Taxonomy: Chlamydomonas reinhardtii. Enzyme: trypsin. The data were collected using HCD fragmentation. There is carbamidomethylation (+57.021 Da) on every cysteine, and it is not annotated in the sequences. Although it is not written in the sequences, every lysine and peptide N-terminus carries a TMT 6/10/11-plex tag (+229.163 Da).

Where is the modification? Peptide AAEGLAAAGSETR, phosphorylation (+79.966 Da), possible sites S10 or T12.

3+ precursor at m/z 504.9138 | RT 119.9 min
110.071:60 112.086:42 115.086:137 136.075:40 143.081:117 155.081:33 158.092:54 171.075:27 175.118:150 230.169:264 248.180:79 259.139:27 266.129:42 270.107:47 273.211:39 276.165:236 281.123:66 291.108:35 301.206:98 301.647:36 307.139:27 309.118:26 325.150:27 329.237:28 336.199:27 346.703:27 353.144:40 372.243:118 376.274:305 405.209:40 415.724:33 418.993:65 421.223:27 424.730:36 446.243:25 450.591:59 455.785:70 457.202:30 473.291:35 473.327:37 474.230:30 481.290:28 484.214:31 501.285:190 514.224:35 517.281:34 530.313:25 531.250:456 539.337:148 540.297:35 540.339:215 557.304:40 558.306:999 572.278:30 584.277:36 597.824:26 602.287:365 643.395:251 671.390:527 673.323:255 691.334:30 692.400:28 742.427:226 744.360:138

AAEGLAAAGS[+79.9663]ETR, modified at S10. When tested against y2 at 276.165 and y3 at 405.209, the placement at S10 holds and the placement at T12 does not.

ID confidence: firm
Peak labels: 112.086 -> Imm-R-NH3; 115.086 -> int. AA-CO; 143.081 -> int. AA; 158.092 -> y1-NH3; 175.118 -> y1; 230.169 -> intact tag; 259.139 -> y2-NH3; 266.129 -> y5-H3PO4^2; 273.211 -> a1; 276.165 -> y2; 301.206 -> b1; 301.647 -> y6-H3PO4^2; 372.243 -> b2; 405.209 -> y3; 473.291 -> a3; 474.230 -> y4-H3PO4; 501.285 -> b3; 530.313 -> a4; 531.250 -> y5-H3PO4; 540.297 -> b4-H2O; 558.306 -> b4; 602.287 -> y6-H3PO4; 643.395 -> a5; 671.390 -> b5; 673.323 -> y7-H3PO4; 742.427 -> b6; 744.360 -> y8-H3PO4